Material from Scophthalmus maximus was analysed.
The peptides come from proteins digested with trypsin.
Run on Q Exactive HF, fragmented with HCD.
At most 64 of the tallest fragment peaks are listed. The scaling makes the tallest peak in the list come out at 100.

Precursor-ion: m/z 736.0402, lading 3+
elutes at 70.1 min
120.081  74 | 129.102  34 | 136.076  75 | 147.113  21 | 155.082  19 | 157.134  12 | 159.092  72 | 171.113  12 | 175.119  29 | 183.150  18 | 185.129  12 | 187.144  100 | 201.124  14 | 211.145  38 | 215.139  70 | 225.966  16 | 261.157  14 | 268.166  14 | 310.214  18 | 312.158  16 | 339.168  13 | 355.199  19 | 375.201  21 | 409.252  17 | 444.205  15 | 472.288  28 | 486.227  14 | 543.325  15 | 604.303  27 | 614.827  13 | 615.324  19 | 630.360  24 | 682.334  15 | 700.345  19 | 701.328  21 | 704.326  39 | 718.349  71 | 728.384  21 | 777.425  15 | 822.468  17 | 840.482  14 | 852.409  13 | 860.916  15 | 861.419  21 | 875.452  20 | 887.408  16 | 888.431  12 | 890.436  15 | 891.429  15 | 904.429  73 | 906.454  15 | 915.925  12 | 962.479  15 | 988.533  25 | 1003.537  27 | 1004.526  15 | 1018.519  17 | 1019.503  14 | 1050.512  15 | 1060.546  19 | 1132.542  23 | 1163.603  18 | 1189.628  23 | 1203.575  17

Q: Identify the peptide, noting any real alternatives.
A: TLLGTPGSLYADLWNTQNNK
Reliability: 99%

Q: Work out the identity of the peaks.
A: 147.11 -> y1, 261.16 -> y2, 375.20 -> y3, 604.30 -> y5, 718.35 -> y6, 904.43 -> y7, 1132.54 -> y9, 1203.58 -> y10, 860.92 -> y15++, 215.14 -> b2, 840.48 -> b9, 1003.54 -> b10, 129.10 -> y1-H2O, 486.23 -> y4-NH3, 700.35 -> y6-H2O, 701.33 -> y6-NH3, 887.41 -> y7-NH3, 444.21 -> y7-NH3++, 852.41 -> y15-NH3++, 310.21 -> b3-H2O, 822.47 -> b9-H2O, 187.14 -> a2, 155.08 -> internal PG, 171.11 -> internal LG, 201.12 -> internal SL, 355.20 -> internal PGSL, 136.08 -> imm(Y), 159.09 -> imm(W), 861.42 -> y15++ iso1

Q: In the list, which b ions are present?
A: b2, b9 and b10.

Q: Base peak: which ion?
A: The peak at m/z 187.144 comes from a2, that is, the first 2 residues (TL), charge 1+, minus CO.